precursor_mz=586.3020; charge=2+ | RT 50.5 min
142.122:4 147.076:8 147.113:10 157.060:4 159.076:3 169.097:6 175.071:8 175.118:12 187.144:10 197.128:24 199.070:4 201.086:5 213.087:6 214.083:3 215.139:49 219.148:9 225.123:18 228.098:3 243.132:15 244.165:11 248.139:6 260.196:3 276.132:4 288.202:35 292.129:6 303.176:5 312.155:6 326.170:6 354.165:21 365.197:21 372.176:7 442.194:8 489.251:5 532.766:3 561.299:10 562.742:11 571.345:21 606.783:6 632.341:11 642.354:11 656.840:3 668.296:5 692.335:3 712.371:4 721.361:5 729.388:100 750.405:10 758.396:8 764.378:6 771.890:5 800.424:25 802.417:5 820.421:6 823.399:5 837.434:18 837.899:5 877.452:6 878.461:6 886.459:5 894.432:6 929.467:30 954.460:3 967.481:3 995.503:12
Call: EIQ[Deamidated]APASADIR
Chance of being right: 0.99
PTMs: deamidation on Q3
Elemental formula: C49H82N14O19
Precursor error: +1.2 ppm
Matched intensity: 52%
Protein match: U3 small nucleolar RNA-interacting protein 2 (RRP9, O43818)
Residues: 130-140
Observed mass: 1170.589 Da
Annotation: internal-AS = 159.076, internal-AP = 169.097, y1 = 175.118, internal-Q[Deamidated]A = 201.086, a2 = 215.139, b2-18 = 225.123, b2 = 243.132, y2 = 288.202, b3-18 = 354.165, y7^2 = 365.197, b3 = 372.176, internal-PASAD = 442.194, y5 = 561.299, y7 = 729.388, y8 = 800.424, y9 = 929.467

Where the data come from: Sample species: Homo sapiens. The sample: strain: NB4; material: cells; medium: RPMI-1640; method: label-free nanoLC-MS/MS, Q Exactive, Top10 HCD. Enzymatic digestion was performed using trypsin. The technique used to fragment the peptides was HCD.